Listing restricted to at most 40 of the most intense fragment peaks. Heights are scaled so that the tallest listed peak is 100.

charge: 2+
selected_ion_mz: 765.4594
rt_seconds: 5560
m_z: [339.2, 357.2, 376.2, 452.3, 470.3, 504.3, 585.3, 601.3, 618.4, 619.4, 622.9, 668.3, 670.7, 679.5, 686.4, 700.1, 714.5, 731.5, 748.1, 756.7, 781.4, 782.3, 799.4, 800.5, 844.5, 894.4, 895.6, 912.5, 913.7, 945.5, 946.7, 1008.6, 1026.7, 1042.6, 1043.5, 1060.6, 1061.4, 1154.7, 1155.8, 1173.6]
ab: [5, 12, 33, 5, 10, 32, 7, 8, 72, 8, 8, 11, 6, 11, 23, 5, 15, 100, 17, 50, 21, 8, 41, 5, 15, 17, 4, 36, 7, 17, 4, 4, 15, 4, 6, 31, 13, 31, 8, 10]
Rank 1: TAIAIDTILNQK(+229.16) [99%]
Intensity explained: 94%; Bonds covered: 10 of 11; Protein match: ATP synthase subunit alpha (atpA, B1X3Y6); Residues: 177-188; Precursor neutral mass: 1528.904 Da; Residues whose order the peaks leave open: T1-A2
Peak annotations:
339.2 → b4-H2O
357.2 → b4
376.2 → y1
452.3 → b5-H2O
470.3 → b5
504.3 → y2
585.3 → b6
601.3 → y3-NH3
618.4 → y3
619.4 → y3 isotope
622.9 → y9 2+
668.3 → b7-H2O
679.5 → y10 2+
686.4 → b7
714.5 → y4-NH3
731.5 → y4
756.7 → precursor-H2O 2+
781.4 → b8-H2O
782.3 → b8-H2O isotope
799.4 → b8
800.5 → b8 isotope
844.5 → y5
894.4 → b9-H2O
912.5 → b9
913.7 → b9 isotope
945.5 → y6
1008.6 → b10-H2O
1026.7 → b10
1042.6 → y7-H2O
1043.5 → y7-NH3
1060.6 → y7
1061.4 → y7 isotope
1154.7 → b11
1173.6 → y8

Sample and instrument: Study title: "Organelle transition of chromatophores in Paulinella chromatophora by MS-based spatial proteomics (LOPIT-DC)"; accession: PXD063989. Organism of origin: Paulinella chromatophora. Sample details: material: cells; channels: 10 differential centrifugation fractions plus whole cell lysate. Enzyme: trypsin. The peptide ions were fragmented by CID; the mass spectrometer was Orbitrap Fusion Lumos. Low-resolution MS/MS; allow 0.5 m/z on fragment masses.